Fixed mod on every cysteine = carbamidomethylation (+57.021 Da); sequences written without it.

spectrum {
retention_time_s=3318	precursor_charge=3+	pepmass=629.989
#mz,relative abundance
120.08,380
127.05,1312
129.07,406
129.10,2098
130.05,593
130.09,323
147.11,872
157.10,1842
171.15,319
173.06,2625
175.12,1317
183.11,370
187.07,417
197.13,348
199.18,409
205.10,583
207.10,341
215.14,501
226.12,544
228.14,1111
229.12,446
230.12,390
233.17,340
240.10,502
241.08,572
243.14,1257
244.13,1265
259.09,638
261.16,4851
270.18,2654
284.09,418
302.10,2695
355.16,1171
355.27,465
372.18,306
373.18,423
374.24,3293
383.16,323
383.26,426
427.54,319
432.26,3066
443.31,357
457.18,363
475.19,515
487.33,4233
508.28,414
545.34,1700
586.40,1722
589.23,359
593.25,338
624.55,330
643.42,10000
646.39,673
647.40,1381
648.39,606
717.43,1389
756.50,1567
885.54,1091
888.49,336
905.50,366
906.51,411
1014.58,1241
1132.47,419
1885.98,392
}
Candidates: {"DEVQCEIEELGVIINK": "99%"}
Modified residues: only the fixed ones
Calculated monoisotopic mass: 1886.9295 Da
Share of listed intensity explained: 58%
Backbone bonds with an ion: 9 of 15
Interpreted peaks:
- y6, 643.42
- y2, 261.16
- y4, 487.33
- y3, 374.24
- int. LGV, 270.18
- y1-H2O, 129.10
- int. GV, 157.10
- y5, 586.40
- y7, 756.50
- y2-NH3, 244.13
- int. EI, 243.14
- y9, 1014.58
- int. VQ, 228.14
- y8, 885.54
- y1, 147.11
- int. EE, 259.09
- int. EE-H2O, 241.08
- int. EI-CO, 215.14
- int. EV, 229.12
- int. LGVI, 383.26
- b9, 1132.47
- y1-NH3, 130.09

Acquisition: Sample source (organism): Homo sapiens. Spectra were acquired by HCD fragmentation.